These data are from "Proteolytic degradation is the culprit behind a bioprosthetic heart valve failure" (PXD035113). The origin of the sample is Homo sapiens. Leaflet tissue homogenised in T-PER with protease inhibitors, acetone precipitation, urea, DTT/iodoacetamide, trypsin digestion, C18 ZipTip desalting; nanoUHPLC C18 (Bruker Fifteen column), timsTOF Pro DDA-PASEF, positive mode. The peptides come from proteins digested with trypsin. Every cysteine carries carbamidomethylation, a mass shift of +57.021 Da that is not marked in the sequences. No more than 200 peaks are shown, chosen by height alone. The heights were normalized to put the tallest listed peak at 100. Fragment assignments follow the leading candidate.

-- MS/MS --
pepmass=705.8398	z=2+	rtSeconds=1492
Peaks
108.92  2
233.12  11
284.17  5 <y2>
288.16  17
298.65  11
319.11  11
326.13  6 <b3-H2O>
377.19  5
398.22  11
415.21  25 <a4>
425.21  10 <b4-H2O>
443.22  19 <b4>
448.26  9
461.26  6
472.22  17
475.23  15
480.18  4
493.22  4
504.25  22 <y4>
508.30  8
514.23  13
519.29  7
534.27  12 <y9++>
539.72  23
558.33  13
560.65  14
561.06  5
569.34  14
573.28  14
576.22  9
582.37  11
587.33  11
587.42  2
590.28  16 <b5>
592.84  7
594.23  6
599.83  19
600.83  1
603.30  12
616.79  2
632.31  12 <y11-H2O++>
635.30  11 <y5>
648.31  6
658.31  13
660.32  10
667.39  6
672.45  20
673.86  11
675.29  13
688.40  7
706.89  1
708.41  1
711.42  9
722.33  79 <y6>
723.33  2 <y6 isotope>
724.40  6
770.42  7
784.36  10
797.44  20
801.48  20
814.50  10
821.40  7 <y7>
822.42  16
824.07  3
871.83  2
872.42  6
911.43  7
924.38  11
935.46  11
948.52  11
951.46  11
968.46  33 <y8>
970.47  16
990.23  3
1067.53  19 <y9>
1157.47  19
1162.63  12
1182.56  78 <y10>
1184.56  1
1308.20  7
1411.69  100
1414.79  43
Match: EVDVFVSMGYHK, 99%
PTMs: none
Formula: C64H95N15O19S
Theoretical neutral mass: 1409.6649 Da
Error: +0.1 ppm
Intensity explained: 32%
Cleavages seen: 8 of 11
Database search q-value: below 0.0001
Source protein: Hyaluronan and proteoglycan link protein 1 (HAPLN1, P10915)
Location: 91-102
Species: Homo sapiens
Observed mass: 1409.665 Da